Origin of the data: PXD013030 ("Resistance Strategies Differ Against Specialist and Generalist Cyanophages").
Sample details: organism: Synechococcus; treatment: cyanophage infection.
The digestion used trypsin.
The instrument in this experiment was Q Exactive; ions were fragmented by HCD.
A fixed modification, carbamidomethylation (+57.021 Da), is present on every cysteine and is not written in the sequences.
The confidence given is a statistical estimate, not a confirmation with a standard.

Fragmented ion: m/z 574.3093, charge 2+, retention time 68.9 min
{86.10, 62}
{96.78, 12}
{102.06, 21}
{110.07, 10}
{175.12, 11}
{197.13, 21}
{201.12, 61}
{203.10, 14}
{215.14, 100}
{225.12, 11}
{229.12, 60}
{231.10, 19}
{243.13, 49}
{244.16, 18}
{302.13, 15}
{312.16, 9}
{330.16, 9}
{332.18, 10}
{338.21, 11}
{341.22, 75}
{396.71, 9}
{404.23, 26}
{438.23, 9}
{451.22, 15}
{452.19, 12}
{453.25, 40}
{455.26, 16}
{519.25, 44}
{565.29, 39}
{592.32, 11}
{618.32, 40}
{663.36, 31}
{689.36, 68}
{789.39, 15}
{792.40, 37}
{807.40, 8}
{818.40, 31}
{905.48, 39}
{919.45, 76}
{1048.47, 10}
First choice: no confident match
Measured neutral mass: 1146.604 Da